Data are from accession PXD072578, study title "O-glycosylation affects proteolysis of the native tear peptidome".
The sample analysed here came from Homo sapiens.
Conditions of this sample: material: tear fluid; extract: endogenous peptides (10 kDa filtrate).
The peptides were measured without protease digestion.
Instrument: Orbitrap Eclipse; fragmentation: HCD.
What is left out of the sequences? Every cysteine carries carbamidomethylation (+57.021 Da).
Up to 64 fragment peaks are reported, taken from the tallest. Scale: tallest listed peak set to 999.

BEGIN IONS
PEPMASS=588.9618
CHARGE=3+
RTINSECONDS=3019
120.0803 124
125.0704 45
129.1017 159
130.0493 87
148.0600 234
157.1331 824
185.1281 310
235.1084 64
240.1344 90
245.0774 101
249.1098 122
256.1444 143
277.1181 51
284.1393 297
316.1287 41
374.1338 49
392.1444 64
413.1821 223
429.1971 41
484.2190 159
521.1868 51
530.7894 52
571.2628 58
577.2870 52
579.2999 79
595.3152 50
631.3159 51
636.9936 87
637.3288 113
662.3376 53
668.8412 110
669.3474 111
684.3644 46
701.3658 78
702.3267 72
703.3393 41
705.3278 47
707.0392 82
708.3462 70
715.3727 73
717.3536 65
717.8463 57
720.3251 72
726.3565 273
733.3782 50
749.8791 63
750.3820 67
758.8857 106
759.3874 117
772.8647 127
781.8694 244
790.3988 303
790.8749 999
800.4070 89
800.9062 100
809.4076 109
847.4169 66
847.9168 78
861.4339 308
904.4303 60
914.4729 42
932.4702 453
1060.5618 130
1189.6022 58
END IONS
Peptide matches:
1. ALEDFEKAAGARGLSTE 0.99
Modified residues: none | Formula: C75H121N21O28 | Precursor error: -3.1 ppm | Intensity explained: 73% | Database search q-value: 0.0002 | Neutral mass: 1763.864 Da | Order not shown by the fragments: R12-L14
Fragment annotation: y_15(2+) = 790.8749; a_2 = 157.1331; y_10 = 932.4702; b_2 = 185.1281; y_9 = 861.4339; y_8 = 790.3988; y_14(2+) = 726.3565; y_15-H2O(2+) = 781.8694; y_1 = 148.0600; y_11 = 1060.5618; imm(F) = 120.0803; y_2 = 249.1098; b_15(2+)+i = 759.3874; y_13(2+)+i = 669.3474; y_13(2+) = 668.8412; b_16(2+) = 809.4076; b_15(2+) = 758.8857; ED internal = 245.0774; b_16-NH3(2+) = 800.9062; b_16-H2O(2+) = 800.4070; y_1-H2O = 130.0493; y_16(2+)+i = 847.9168; b_14(2+) = 715.3727; b_15-NH3(2+) = 750.3820; y_16(2+) = 847.4169; y_14-H2O(2+) = 717.3536; EDF internal = 392.1444; b_15-H2O(2+) = 749.8791; b_8 = 904.4303; y_12 = 1189.6022; y_14-NH3(2+) = 717.8463; y_6 = 662.3376; y_11(2+) = 530.7894; FE internal = 277.1181; EDFE internal = 521.1868; y_12(2+) = 595.3152; y_7 = 733.3782; EDF-H2O internal = 374.1338; y_10-H2O = 914.4729; b_4 = 429.1971